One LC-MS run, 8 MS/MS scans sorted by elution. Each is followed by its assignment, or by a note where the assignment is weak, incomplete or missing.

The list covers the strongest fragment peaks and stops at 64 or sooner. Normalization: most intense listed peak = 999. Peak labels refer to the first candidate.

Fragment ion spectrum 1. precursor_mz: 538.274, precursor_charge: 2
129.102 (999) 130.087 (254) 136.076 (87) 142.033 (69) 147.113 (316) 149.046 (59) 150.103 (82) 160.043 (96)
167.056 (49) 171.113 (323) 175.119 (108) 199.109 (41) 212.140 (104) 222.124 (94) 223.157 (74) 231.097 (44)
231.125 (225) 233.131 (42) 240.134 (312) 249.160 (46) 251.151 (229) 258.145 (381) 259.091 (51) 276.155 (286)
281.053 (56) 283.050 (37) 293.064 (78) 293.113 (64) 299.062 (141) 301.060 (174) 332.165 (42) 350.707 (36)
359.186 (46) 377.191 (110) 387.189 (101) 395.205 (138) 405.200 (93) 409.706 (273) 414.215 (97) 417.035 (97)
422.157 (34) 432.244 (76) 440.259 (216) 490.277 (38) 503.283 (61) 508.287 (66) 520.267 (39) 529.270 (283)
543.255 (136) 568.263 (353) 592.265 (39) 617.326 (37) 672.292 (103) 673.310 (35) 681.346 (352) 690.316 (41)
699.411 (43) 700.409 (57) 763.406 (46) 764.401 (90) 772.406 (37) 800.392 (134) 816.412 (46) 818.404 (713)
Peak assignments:
| m/z | ion |
|---|---|
| 147.113 | y1 |
| 276.155 | y2 |
| 405.200 | y3 |
| 568.263 | y4 |
| 681.346 | y5 |
| 818.404 | y6 |
| 409.706 | y6++ |
| 258.145 | b2 |
| 395.205 | b3 |
| 508.287 | b4 |
| 800.392 | b6 |
| 129.102 | y1-H2O |
| 130.087 | y1-NH3 |
| 387.189 | y3-H2O |
| 240.134 | b2-H2O |
| 377.191 | b3-H2O |
| 490.277 | b4-H2O |
| 529.270 | precursor-H2O++ |
| 223.157 | int HL-CO |
| 231.097 | int EE-CO |
| 251.151 | int HL |
| 259.091 | int EE |
| 293.113 | int YE |
| 414.215 | int HLY |
| 422.157 | int YEE |
| 543.255 | int HLYE |
| 136.076 | imm Y |
First choice: (ac)-SKHLYEEK
Match probability: 0.65
Not ruled out: SK(ac)HLYEEK (prob. 0.20)
Observed mass: 1074.533 Da

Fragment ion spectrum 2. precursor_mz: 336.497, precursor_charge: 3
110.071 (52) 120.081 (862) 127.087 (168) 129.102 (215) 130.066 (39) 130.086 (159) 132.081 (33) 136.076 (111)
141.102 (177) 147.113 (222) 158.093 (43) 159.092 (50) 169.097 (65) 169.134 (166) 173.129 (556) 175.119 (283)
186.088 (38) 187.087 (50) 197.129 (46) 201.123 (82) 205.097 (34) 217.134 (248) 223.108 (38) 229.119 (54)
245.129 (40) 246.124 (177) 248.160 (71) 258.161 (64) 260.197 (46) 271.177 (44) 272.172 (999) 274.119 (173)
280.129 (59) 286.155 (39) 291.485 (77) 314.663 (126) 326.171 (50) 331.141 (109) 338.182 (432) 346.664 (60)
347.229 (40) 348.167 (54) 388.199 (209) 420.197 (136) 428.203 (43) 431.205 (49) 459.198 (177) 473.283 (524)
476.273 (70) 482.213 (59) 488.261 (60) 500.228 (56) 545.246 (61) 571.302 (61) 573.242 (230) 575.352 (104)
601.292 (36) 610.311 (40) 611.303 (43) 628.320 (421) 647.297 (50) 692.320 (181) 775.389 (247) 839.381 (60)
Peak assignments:
| m/z | ion |
|---|---|
| 147.113 | y1 |
| 488.261 | y3 |
| 692.320 | y5 |
| 346.664 | y5++ |
| 839.381 | y6 |
| 420.197 | y6++ |
| 169.097 | b2 |
| 129.102 | y1-H2O |
| 130.086 | y1-NH3 |
| 571.302 | y4-CH4SO |
| 628.320 | y5-CH4SO |
| 314.663 | y5-CH4SO++ |
| 775.389 | y6-CH4SO |
| 388.199 | y6-CH4SO++ |
| 141.102 | a2 |
| 110.071 | imm H |
| 120.081 | imm F |
First choice: APFGM(ox)H(cam)FK
Match probability: 0.50
Observed mass: 1006.469 Da

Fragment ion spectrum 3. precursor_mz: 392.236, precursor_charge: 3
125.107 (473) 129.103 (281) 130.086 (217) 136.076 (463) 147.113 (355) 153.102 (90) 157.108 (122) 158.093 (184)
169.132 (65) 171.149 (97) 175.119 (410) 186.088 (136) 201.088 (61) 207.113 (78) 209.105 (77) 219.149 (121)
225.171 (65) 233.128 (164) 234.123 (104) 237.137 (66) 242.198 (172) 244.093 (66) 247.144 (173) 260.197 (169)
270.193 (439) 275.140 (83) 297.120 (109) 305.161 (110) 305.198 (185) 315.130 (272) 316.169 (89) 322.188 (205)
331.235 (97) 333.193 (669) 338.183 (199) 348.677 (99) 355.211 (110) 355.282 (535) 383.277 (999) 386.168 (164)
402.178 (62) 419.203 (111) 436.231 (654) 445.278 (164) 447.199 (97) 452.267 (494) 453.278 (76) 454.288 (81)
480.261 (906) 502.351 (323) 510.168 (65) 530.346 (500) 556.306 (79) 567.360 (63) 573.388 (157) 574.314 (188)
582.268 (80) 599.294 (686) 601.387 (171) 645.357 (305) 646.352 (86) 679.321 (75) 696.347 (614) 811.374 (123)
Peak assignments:
| m/z | ion |
|---|---|
| 147.113 | y1 |
| 260.197 | y2 |
| 331.235 | y3 |
| 445.278 | y4 |
| 645.357 | y6 |
| 270.193 | b2 |
| 383.277 | b3 |
| 530.346 | b4 |
| 601.387 | b5 |
| 129.103 | y1-H2O |
| 130.086 | y1-NH3 |
| 556.306 | y5-H2O |
| 242.198 | a2 |
| 355.282 | a3 |
| 502.351 | a4 |
| 573.388 | a5 |
| 297.120 | int AEN-H2O |
| 315.130 | int AEN |
| 386.168 | int AENA |
First choice: RLIFAENAIK
Match probability: 0.99
Mods: none | Calculated monoisotopic mass: 1173.6870 Da | Explained intensity: 37% | Observed mass: 1173.686 Da | Termini: one end was not made by the enzyme

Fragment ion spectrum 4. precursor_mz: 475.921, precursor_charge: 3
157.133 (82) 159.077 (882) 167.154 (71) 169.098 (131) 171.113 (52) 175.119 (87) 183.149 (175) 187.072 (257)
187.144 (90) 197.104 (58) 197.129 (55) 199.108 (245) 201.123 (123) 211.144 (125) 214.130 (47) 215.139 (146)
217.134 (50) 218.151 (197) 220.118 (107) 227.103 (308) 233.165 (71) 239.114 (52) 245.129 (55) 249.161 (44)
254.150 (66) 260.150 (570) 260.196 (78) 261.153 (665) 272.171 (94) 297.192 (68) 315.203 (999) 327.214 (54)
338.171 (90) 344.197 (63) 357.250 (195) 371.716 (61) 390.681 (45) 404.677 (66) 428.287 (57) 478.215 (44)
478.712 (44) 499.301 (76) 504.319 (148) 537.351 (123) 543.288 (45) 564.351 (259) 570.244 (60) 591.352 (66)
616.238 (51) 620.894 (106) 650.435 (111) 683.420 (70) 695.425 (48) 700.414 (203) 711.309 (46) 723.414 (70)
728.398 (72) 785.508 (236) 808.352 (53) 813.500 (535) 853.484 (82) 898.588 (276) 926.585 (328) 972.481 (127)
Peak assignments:
| m/z | ion |
|---|---|
| 260.196 | y2 |
| 357.250 | y3 |
| 504.319 | y4 |
| 371.716 | y6++ |
| 972.481 | y8 |
| 543.288 | y9++ |
| 211.144 | b2 |
| 183.149 | a2 |
First choice: LPEIDDTHFPLK via the M+1 peak
Match probability: 0.90
Mods: none | Calculated monoisotopic mass: 1423.7347 Da | Explained intensity: 10% | From protein: Probable ATP-dependent RNA helicase spindle-E (A0A8R2C579) | Position in protein: 898-909 | Taxon: Bombyx mori | Observed mass: 1424.741 Da (M+1 peak)

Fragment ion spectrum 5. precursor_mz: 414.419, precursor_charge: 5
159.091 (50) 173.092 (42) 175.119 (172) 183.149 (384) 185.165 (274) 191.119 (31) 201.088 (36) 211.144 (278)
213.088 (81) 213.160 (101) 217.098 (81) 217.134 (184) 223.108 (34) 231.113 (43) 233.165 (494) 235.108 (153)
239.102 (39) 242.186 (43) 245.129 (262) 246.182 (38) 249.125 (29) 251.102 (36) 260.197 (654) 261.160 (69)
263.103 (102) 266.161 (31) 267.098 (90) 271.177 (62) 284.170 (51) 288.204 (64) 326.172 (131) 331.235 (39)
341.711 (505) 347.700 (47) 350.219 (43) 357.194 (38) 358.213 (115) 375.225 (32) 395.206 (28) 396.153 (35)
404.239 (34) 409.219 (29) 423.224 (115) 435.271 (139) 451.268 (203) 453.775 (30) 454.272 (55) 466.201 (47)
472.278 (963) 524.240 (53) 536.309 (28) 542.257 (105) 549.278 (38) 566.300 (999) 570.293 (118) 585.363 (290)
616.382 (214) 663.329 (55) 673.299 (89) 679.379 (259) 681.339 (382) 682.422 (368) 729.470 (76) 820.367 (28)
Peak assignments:
| m/z | ion |
|---|---|
| 284.170 | y2 |
| 542.257 | y4 |
| 673.299 | y5 |
| 820.367 | y6 |
| 213.160 | b2 |
| 266.161 | y2-H2O |
| 395.206 | y3-H2O |
| 466.201 | y7-H2O++ |
| 185.165 | a2 |
First choice: IVLHVKEDLAEFMEEHK via the M+1 peak
Match probability: 0.85
Mods: none | Calculated monoisotopic mass: 2066.0507 Da | Explained intensity: 8% | Observed mass: 2067.059 Da (M+1 peak)

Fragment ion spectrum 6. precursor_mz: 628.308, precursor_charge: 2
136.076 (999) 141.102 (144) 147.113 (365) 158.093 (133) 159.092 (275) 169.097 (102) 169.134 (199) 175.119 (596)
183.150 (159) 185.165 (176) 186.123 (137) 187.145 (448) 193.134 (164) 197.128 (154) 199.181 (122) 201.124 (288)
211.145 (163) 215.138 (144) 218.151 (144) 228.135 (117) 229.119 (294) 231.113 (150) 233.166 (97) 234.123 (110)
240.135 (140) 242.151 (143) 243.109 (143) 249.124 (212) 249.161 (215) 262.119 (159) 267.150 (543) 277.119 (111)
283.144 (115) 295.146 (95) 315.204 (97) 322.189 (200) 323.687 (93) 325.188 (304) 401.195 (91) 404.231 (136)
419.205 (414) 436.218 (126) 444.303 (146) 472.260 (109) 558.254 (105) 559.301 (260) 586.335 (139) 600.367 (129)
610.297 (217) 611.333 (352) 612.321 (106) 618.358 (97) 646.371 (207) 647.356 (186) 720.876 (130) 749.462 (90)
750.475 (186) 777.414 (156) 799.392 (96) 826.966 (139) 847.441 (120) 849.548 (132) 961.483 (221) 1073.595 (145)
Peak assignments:
| m/z | ion |
|---|---|
| 147.113 | y1 |
| 218.151 | y2 |
| 404.231 | y3 |
| 847.441 | y7 |
| 961.483 | y8 |
| 295.146 | b2 |
| 201.124 | y2-NH3 |
| 267.150 | a2 |
| 159.092 | imm W |
First choice: FFNTN(deam)NLWAK
Match probability: 0.30
Not ruled out: FFNTNN(deam)LWAK (prob. 0.30)
Observed mass: 1254.601 Da

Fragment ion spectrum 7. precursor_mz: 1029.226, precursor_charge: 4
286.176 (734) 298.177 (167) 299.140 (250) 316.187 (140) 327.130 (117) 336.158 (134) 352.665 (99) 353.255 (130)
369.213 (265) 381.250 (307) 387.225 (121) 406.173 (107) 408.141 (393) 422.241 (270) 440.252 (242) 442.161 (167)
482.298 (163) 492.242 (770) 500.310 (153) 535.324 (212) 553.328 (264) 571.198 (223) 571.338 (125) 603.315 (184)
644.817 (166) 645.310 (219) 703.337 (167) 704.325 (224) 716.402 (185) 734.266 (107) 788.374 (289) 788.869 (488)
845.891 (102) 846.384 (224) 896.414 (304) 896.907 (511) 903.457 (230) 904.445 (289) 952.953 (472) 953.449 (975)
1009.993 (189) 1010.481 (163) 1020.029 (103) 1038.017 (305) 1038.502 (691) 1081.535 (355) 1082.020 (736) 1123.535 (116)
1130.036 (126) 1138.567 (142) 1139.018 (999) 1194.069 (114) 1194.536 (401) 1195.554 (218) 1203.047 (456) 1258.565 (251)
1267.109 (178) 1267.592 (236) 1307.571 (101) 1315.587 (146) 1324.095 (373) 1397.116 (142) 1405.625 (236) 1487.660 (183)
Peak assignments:
| m/z | ion |
|---|---|
| 492.242 | y4 |
| 704.325 | y6 |
| 352.665 | y6++ |
| 904.445 | y8 |
| 645.310 | y11++ |
| 788.869 | y14++ |
| 846.384 | y15++ |
| 896.907 | y16++ |
| 953.449 | y17++ |
| 1009.993 | y18++ |
| 1038.502 | y19++ |
| 1082.020 | y20++ |
| 1267.109 | y23++ |
| 286.176 | b3 |
| 500.310 | b5 |
| 571.338 | b6 |
| 1487.660 | y13-H2O |
| 1130.036 | y21-H2O++ |
| 1194.069 | y22-H2O++ |
| 1194.536 | y22-NH3++ |
| 1258.565 | y23-NH3++ |
| 1315.587 | y24-NH3++ |
| 1397.116 | y25-NH3++ |
| 381.250 | b4-H2O |
| 482.298 | b5-H2O |
| 553.328 | b6-H2O |
| 716.402 | b7-H2O |
| 1123.535 | b10-H2O |
| 298.177 | int LSP |
| 316.187 | int TIT |
| 336.158 | int TAY |
| 387.225 | int TITA |
| 406.173 | int YNQ |
| 408.141 | int YDE |
| 442.161 | int YYD |
First choice: ALTITAYYDEYYNQQNSGILTDATDRNDLSPN(deam)SETR
Match probability: 0.90
Not ruled out: ALTITAYYDEYYNQQNSGILTDATDRN(deam)DLSPNSETR (prob. 0.05)
Mods: deamidation on N32 | Calculated monoisotopic mass: 4112.8723 Da | Explained intensity: 58% | Observed mass: 4112.875 Da

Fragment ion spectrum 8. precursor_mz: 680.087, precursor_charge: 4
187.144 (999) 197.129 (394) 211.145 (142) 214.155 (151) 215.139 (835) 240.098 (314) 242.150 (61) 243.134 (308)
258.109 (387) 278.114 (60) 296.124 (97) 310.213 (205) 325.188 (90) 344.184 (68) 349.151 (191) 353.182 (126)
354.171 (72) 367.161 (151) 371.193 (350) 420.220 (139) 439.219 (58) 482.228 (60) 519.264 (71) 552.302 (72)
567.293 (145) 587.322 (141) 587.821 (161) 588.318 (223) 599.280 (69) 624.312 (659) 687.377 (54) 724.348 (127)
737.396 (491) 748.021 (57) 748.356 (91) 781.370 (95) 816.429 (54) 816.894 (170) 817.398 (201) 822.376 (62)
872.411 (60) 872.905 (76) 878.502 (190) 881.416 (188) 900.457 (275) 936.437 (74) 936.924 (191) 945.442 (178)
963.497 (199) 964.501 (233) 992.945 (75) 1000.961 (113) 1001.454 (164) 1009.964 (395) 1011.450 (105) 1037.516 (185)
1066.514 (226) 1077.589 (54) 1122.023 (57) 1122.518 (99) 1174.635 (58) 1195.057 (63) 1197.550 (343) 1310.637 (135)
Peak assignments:
| m/z | ion |
|---|---|
| 420.220 | y4 |
| 567.293 | y5 |
| 624.312 | y6 |
| 737.396 | y7 |
| 900.457 | y8 |
| 1037.516 | y9 |
| 519.264 | y9++ |
| 1197.550 | y10 |
| 599.280 | y10++ |
| 1310.637 | y11 |
| 724.348 | y12++ |
| 781.370 | y13++ |
| 816.894 | y14++ |
| 881.416 | y15++ |
| 945.442 | y16++ |
| 1009.964 | y17++ |
| 1066.514 | y18++ |
| 1195.057 | y20++ |
| 215.139 | b2 |
| 872.411 | y15-H2O++ |
| 872.905 | y15-NH3++ |
| 936.437 | y16-H2O++ |
| 936.924 | y16-NH3++ |
| 1000.961 | y17-H2O++ |
| 1001.454 | y17-NH3++ |
| 1122.023 | y19-NH3++ |
| 197.129 | b2-H2O |
| 310.213 | b3-H2O |
| 187.144 | a2 |
| 214.155 | int QI-CO |
| 240.098 | int EQ-H2O |
| 242.150 | int QI |
| 243.134 | int IE |
| 258.109 | int EQ |
| 344.184 | int TIE |
| 353.182 | int IEQ-H2O |
| 371.193 | int IEQ |
| 817.398 | y14++ isotope |
| 1122.518 | y19-NH3++ isotope |
First choice: LTIEQIEQEANHIC(cam)HYLGFSSAR via the M+1 peak
Match probability: 0.99
Mods: carbamidomethylation on C14 | Calculated monoisotopic mass: 2715.3075 Da | Explained intensity: 77% | Observed mass: 2716.319 Da (M+1 peak)

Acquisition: The sample was taken from Bombyx mori. Experimental condition: material: whole animal; time: egg, freshly laid (white); stage: egg. The protease used was trypsin. Acquired on Orbitrap Exploris 480 with HCD.